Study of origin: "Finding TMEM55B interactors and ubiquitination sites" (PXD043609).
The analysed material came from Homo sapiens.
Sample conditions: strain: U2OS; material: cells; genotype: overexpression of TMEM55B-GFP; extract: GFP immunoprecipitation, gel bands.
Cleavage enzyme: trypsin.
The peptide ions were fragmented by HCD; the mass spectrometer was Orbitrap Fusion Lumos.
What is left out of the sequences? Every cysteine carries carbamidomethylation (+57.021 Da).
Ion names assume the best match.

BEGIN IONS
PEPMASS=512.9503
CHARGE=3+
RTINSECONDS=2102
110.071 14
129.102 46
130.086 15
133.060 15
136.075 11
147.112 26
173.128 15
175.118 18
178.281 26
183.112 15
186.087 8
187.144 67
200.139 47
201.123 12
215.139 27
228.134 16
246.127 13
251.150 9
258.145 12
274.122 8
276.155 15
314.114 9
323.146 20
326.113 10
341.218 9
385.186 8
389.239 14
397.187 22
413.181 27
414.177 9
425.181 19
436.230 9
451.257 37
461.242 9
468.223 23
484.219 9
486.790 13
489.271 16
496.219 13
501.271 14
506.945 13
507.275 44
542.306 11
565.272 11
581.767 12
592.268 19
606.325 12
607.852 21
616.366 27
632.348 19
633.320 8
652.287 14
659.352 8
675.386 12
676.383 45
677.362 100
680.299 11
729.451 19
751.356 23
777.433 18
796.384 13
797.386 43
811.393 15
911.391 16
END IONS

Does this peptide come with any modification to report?
None to report.

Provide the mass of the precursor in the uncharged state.
1535.829 Da, where the mass equals 3 times (m/z − 1.00728).

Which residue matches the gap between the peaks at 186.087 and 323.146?
Gap: 137.059 | Match: histidine (H) | Residue mass: 137.059

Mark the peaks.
[(147.112, "y1"), (276.155, "y2"), (389.239, "y3"), (616.366, "y5"), (729.451, "y6"), (486.790, "y8²⁺"), (607.852, "y10²⁺"), (676.383, "y11²⁺"), (451.257, "y11³⁺"), (489.271, "y12³⁺"), (186.087, "b2"), (323.146, "b3"), (436.230, "b4"), (565.272, "b5"), (680.299, "b6"), (461.242, "b8²⁺"), (129.102, "y1-H2O"), (130.086, "y1-NH3"), (258.145, "y2-H2O"), (542.306, "y9-H2O²⁺"), (506.945, "parent-H2O³⁺"), (507.275, "parent-NH3³⁺"), (341.218, "internal INI"), (110.071, "imm H")]

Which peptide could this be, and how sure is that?
ANHLEDKINIIEK [99%]